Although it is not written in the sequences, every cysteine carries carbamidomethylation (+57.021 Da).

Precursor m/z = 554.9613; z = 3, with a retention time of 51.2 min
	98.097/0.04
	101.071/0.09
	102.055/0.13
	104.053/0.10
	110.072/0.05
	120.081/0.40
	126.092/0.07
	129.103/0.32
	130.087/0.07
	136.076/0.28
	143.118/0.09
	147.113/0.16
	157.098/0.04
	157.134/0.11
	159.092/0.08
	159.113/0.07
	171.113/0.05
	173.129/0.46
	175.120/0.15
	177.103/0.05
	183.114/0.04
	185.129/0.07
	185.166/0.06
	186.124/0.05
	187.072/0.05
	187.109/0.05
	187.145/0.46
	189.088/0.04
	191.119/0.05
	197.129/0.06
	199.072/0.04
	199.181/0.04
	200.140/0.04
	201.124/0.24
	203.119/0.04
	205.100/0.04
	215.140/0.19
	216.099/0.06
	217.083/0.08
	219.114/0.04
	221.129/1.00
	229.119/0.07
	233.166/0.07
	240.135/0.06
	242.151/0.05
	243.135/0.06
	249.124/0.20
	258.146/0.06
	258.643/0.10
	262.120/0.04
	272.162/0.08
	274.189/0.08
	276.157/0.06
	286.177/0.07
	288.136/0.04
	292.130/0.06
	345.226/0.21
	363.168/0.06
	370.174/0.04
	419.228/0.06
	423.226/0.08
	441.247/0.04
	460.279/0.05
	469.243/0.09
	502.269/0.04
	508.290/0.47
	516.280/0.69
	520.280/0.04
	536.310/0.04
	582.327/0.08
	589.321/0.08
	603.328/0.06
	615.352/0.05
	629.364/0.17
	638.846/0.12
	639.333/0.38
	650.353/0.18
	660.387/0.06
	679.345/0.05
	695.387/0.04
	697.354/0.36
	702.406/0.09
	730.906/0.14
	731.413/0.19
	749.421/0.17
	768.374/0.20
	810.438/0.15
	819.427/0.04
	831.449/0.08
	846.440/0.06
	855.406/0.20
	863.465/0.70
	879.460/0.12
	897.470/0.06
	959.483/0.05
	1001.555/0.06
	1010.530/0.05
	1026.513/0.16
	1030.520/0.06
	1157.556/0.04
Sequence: TIAFSIADSQLPSNAK
Probability correct: 99%
Other candidates: none close
Modified residues: none; Molecular formula: C73H119N19O25; Calculated mass: 1661.8625 Da; Error: -0.2 ppm; Explained intensity: 28%; Residues whose order the peaks leave open: T1-I2, F4-S5, S9-Q10, S13-A15
Fragment matches:
immonium Q: 101.071
immonium F: 120.081
y1-18: 129.103
y1-17: 130.087
y1: 147.113
a2: 187.145
b2-18: 197.129
y2-18: 200.140
y2-17: 201.124
b2: 215.140
y5^2: 258.643
SIA internal: 272.162
b3: 286.177
PSNA internal: 370.174
y4: 419.228
b5-18: 502.269
y5: 516.280
b5: 520.280
b6-18: 615.352
y6: 629.364
b8: 819.427
y9: 959.483
y10: 1030.520
Likely interfering peptide: KGGPELDLSEMYAVR/3 at m/z 555.62, with y1 175.120, b2 186.124, y2 274.189, y3 345.226, b5 469.243, y4 508.290, b6 582.327, y5 639.333, b7 697.354, y6 768.374, b8 810.438, y7 855.406, b9 897.470, b10 1026.513, b11 1157.556

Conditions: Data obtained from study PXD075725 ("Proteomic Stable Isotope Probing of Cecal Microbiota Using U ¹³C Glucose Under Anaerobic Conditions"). Conditions of this sample: organism: mouse cecal microbiota; treatment: 100% U-13C glucose labelling; medium: deoxygenated M9 medium with 0.3 g/L sodium thioglycolate; setting: anaerobic incubation. Proteins were proteolysed with trypsin. Acquisition details: instrument Orbitrap Fusion Lumos, fragmentation HCD.